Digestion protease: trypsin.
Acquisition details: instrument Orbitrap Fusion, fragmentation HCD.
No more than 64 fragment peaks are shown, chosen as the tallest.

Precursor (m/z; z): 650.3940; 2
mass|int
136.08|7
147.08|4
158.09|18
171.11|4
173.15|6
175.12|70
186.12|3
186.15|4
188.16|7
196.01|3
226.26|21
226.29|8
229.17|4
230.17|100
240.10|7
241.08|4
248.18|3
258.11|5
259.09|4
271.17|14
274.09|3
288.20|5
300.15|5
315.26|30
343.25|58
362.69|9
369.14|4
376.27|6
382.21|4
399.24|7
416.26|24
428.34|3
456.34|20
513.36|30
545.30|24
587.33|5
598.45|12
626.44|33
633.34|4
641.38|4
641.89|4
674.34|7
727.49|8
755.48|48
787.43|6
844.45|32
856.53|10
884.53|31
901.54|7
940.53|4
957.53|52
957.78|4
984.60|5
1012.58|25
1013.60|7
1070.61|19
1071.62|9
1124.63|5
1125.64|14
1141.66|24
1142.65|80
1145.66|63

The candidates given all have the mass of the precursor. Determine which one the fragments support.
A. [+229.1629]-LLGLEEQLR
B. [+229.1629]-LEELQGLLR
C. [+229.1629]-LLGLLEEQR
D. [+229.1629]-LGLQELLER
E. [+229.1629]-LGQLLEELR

A, which is [+229.1629]-LLGLEEQLR. Tally of matched b and y ions: 15 for A, 5 for B, 9 for C, 5 for D and 5 for E.

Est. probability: 99%
Marked peaks: 158.09 y1-NH3, 171.11 int(LG), 175.12 y1, 230.17 tag ion, 240.10 int(EQ-H2O), 241.08 int(EE-H2O), 258.11 int(EQ), 259.09 int(EE), 271.17 y2-NH3, 288.20 y2, 300.15 int(GLE), 315.26 a1, 343.25 b1, 399.24 y3-NH3, 416.26 y3, 428.34 a2, 456.34 b2, 513.36 b3, 545.30 y4, 598.45 a4, 626.44 b4, 641.38 p-H2O 2+, 674.34 y5, 727.49 a5, 755.48 b5, 787.43 y6, 844.45 y7, 856.53 a6, 884.53 b6, 957.53 y8, 1012.58 b7